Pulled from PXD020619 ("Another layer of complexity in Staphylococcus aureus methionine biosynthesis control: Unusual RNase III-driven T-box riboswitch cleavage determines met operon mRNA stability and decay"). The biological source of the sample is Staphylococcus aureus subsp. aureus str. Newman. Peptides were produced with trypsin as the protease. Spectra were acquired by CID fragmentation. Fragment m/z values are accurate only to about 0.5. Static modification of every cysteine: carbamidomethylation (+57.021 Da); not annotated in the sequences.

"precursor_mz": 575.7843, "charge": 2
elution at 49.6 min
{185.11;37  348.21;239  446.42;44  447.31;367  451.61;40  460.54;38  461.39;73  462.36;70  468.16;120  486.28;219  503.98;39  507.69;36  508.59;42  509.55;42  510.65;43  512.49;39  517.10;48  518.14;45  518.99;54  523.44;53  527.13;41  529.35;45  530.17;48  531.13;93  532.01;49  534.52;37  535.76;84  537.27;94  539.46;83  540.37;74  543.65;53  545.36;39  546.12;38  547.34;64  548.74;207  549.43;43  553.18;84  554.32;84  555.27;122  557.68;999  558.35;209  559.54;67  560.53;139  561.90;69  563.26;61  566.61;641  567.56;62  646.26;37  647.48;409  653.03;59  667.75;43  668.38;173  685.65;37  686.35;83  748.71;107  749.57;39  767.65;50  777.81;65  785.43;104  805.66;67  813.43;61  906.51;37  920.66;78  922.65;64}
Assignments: y1 185.11; y2 348.21; y3 447.31; b5-H2O 486.28; y4 560.53; parent-H2O^2+ 566.61; y5 647.48; b7-H2O 686.35; y6 748.71; y6 13C 749.57; b8-H2O 785.43; y7 805.66; y8 920.66
ID: ETDGTSIVYR[Label:13C(6)15N(4)]
Probability: 0.99
Elemental formula: C42[13C]6H77N9[15N]4O19
Monoisotopic mass: 1149.5541 Da
Error: -0.1 ppm
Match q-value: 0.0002
Source protein: Ribosome hibernation promotion factor (hpf, Q99VM3)
Location: 167-176
Protein's organism: Staphylococcus aureus
Order not shown by the fragments: E1-T2